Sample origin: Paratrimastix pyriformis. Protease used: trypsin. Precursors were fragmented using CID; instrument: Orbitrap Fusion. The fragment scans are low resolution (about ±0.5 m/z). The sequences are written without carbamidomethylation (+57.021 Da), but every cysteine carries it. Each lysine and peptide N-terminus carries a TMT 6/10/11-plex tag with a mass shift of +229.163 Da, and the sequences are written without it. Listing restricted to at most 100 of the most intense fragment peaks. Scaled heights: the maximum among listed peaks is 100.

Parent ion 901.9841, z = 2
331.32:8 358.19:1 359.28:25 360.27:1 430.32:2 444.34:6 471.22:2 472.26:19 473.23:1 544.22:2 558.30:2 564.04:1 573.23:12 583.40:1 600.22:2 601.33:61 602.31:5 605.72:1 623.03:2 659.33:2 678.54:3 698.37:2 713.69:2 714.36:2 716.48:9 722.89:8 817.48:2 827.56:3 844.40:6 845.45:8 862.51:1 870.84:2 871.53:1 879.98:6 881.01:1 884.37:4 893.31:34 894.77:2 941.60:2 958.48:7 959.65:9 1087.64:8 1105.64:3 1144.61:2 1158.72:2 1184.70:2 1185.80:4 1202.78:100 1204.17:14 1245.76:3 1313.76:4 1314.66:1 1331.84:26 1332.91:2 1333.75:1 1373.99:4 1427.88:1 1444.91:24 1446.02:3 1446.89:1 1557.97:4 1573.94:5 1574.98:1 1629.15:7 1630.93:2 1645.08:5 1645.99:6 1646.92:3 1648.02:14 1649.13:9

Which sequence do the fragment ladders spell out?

Precursor m/z 901.9841 at 2+ works out to 1801.954 Da neutral mass.

y series (read from the C-terminus; start 19.018, water plus a proton):
y ion 430.32: +411.30 = a gap, left open
y ion 659.33: +229.01 = a gap that may be D + N, or Q + T (this step gives no order)
y ion 716.48: +57.15 = G
y ion 844.40: +127.92 = Q
y ion 958.48: +114.08 = N
y ion 1105.64: +147.16 = F
y ion 1202.78: +97.14 = P
y ion 1331.84: +129.06 = E
Gap from the last y ion to MH+: 471.12 = a gap that may be E + L/I, or N + Q, after taking off the terminal +229.16 (this step gives no order)

b ladder (N-terminus first), start = proton (1.007):
b2 472.26: +471.25 = a gap that may be E + L/I, or N + Q, after taking off the terminal +229.16 (this step gives no order)
b3 601.33: +129.07 = E
b5 845.45: +244.12 = a gap that may be D + E, or F + P, or L/I + M, or M(+15.99) + P (this step gives no order)
b6 959.65: +114.20 = N
b7 1087.64: +127.99 = Q
b8 1144.61: +56.97 = G
b9 1245.76: +101.15 = T
b10 1373.99: +128.23 = Q
b12 1557.97: +183.98 = a gap that may be A + L/I, or P + S (this step gives no order)
b13 1629.15: +71.18 = A
What is left from the last b ion to MH+ less water: 155.80 = R

Together the steps give <gap 471.25>EPFNQGTQ<gap 183.98>AR, with each open stretch written as its mass.

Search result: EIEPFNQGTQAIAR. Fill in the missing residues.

471.25 = [TMT6plex]-EI (calculated 471.290)
183.98 = AI (calculated 184.121)
Whole peptide: calculated 1801.953 Da, measured 1801.954.

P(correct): 99%
Annotation: y4 (430.32), y6 +TQ (659.33), y7 +G (716.48), y8 +Q (844.40), y9 +N (958.48), y10 +F (1105.64), y11 +P (1202.78), y12 +E (1331.84), y13²⁺ +I (722.89), b2 +EI (472.26), b3 +E (601.33), b5 +PF (845.45), b6 +N (959.65), b7 +Q (1087.64), b8 +G (1144.61), b9 +T (1245.76), b10 +Q (1373.99), b12 +AI (1557.97), b13 +A (1629.15), y11-H2O (1184.70), y11-NH3 (1185.80), y12-H2O (1313.76), a1 (331.32), a2 (444.34), a3 (573.23), a5 (817.48), y3 or b1 (359.28), y13 or b11 (1444.91), p-H2O²⁺ (893.31), b2 M+1 (473.23), b3 M+1 (602.31), y12 M+1 (1332.91)